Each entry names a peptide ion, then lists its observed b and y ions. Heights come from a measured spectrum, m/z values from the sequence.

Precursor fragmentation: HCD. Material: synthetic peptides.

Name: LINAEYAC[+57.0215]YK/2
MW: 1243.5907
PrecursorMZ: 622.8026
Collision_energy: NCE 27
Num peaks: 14
147.113 3 y1
227.175 31 b2
310.176 4 y2
341.218 14 b3
412.255 4 b4
470.207 9 y3
509.719 4 y8^2
541.244 13 y4
566.261 3 y9^2
704.307 26 y5
833.350 27 y6
904.387 26 y7
1018.430 100 y8
1131.514 5 y9

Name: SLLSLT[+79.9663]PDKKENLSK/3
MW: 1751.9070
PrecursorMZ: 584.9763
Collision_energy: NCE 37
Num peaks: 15
147.113 20 y1
201.123 100 b2
234.145 21 y2
314.207 6 b3
347.229 5 y3
423.756 3 y7^2
461.272 6 y4
529.796 23 y9^2
590.314 11 y5
718.409 8 y6
720.361 13 y12^2
776.903 8 y13^2
846.504 11 y7
961.531 4 y8
1058.584 34 y9

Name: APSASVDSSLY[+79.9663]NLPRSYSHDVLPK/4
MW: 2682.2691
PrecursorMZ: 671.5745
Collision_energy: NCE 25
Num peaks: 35
147.113 8 y1
169.097 33 b2
244.166 23 y2
256.129 20 b3
327.166 25 b4
357.250 6 y3
414.198 9 b5
433.567 5 y11^3
456.318 7 y4
513.267 15 b6
590.285 10 y14^3
601.320 4 y10^2
627.980 35 y15^3
649.846 62 y11^2
656.991 32 y16^3
686.001 25 y17^3
706.388 9 y12^2
715.326 8 b8
724.344 44 y18^3
743.327 16 b20^3
757.367 22 y19^3
763.410 29 y13^2
776.349 8 b21^3
786.377 52 y20^3
795.436 7 y7
802.358 15 b9
810.056 23 y21^3
839.067 87 y22^3
871.418 17 y23^3
884.925 100 y14^2
915.442 12 b10
941.467 32 y15^2
984.983 13 y16^2
1028.499 31 y17^2
1086.012 35 y18^2

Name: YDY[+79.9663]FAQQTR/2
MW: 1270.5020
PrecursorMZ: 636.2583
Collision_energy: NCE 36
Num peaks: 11
175.119 33 y1
276.167 25 y2
279.098 55 b2
404.225 34 y3
522.127 61 b3
532.284 53 y4
603.321 100 y5
669.196 4 b4
750.389 80 y6
993.419 52 y7
1108.446 51 y8